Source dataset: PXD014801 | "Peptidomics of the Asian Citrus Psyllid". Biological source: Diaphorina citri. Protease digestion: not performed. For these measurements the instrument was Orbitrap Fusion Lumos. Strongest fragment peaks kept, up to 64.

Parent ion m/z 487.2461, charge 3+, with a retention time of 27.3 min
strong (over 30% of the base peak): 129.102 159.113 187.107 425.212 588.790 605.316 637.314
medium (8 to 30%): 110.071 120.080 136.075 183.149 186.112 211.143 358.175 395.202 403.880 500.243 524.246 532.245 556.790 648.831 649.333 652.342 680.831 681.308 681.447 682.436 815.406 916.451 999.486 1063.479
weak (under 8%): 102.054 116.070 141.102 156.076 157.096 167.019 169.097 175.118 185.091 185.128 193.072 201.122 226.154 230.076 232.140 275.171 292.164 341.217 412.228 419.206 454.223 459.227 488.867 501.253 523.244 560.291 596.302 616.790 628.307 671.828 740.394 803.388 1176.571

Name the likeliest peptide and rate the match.
VSPLM(ox)TYKEYGR [secure, 99%]

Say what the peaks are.
immonium E at 102.054, immonium Y at 136.075, internal SP-CO at 157.096, a2 at 159.113, b2-H2O at 169.097, y1 at 175.118, internal PL-CO at 183.149, internal SP at 185.091, b2 at 187.107, internal PL at 211.143, y2 at 232.140, internal YK at 292.164, y3 at 395.202, y10+++ at 425.212, y11+++ at 454.223, internal PLM(ox)T at 459.227, y8-H2O++ at 523.244, y4 at 524.246, y8++ at 532.245, y9-CH4SO++ at 556.790, y9++ at 588.790, y10-CH4SO++ at 605.316, y10-H2O++ at 628.307, y10++ at 637.314, y11-CH4SO++ at 648.831, y11-CH4SO++ isotope at 649.333, y5 at 652.342, y11-H2O++ at 671.828, y11++ at 680.831, y6 at 815.406, y7 at 916.451, y8-CH4SO at 999.486, y8 at 1063.479, y9 at 1176.571